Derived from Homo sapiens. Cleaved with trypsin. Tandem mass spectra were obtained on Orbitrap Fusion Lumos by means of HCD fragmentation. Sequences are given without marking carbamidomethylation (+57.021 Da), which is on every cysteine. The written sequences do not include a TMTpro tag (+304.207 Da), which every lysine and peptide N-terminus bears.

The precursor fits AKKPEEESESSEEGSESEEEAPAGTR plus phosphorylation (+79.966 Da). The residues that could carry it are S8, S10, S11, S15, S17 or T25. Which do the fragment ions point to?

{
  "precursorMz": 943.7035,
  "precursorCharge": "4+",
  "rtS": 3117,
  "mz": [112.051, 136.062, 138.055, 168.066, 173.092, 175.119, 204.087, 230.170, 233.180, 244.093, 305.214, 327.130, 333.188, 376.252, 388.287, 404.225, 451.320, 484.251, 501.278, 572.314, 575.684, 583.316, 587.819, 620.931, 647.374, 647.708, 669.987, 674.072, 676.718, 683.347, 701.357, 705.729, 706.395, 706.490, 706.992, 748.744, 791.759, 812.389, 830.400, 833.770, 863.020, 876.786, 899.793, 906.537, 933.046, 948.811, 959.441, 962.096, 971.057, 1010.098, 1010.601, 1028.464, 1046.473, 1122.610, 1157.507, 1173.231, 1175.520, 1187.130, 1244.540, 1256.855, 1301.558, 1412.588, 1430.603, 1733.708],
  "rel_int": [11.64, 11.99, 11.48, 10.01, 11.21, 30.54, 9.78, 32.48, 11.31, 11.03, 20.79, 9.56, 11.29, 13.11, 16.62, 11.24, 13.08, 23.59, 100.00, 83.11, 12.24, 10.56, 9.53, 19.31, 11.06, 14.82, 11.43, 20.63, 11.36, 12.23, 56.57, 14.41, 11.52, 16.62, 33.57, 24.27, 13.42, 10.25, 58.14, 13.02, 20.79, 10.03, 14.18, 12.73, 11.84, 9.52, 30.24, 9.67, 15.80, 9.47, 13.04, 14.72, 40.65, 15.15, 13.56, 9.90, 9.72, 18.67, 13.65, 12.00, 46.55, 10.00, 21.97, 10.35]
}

S15 carries the modification: AKKPEEESESSEEGS(+79.97)ESEEEAPAGTR. On the basis of y(10) at 1046.473 and y(11) at 1175.520, the site that fits is S15, not S17. When tested against b(12)^3 at 748.744, b(12)^2 at 1122.610 and b(13)^2 at 1187.130, the placement at S15 holds and the placement at S11 does not. S15 fits b(12)^3 at 748.744, b(12)^2 at 1122.610 and b(13)^2 at 1187.130; the alternative, S10, fails to.

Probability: 95%
Annotation:
  501.278 y(5)
  572.314 y(6)
  830.400 y(8)
  701.357 y(7)
  1301.558 y(13)-98
  1046.473 y(10)
  175.119 y(1)
  959.441 y(9)
  748.744 b(12)^3
  484.251 y(5)-17
  1430.603 y(14)-98
  305.214 cleaved tag
  863.020 b(7)^2
  620.931 b(3)^2
  1187.130 b(13)^2
  971.057 b(9)^2
  1122.610 b(12)^2
  647.708 b(9)^3
  1028.464 y(10)-18
  705.729 b(11)^3
  1244.540 y(12)-98
  1157.507 y(11)-18
  791.759 b(13)^3
  376.252 b(1)
  906.537 b(8)^2
  575.684 b(7)^3
  683.347 y(7)-18
  676.718 b(10)^3
  333.188 y(3)
  404.225 y(4)
  1733.708 y(17)-98
  812.389 y(8)-18
  1175.520 y(11)